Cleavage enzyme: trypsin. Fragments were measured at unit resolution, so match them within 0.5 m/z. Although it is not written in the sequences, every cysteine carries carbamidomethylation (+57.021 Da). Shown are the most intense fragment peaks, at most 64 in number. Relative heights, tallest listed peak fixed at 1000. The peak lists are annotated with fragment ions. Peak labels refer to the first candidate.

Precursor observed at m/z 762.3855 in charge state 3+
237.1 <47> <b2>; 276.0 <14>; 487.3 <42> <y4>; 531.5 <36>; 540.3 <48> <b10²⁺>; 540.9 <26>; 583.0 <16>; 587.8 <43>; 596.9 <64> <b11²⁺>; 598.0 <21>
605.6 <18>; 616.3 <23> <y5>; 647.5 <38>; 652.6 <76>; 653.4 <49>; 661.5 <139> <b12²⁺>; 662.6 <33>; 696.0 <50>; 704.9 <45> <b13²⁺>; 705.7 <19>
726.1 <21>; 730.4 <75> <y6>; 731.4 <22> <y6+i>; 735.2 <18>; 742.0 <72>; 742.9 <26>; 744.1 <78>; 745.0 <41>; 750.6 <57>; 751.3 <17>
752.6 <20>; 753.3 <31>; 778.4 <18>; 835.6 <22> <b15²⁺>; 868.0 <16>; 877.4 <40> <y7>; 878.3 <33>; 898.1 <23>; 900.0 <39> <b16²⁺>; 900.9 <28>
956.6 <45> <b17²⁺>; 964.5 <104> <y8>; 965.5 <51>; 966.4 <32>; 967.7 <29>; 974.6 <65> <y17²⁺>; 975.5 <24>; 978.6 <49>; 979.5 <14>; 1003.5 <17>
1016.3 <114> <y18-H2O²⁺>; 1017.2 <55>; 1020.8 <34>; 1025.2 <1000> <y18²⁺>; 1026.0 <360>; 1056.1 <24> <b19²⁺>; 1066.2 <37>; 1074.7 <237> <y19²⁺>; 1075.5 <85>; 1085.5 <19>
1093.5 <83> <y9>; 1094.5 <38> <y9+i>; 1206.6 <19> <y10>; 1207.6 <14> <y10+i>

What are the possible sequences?
HVTGRPGSWTIESFNELQAR
Posterior probability: 99%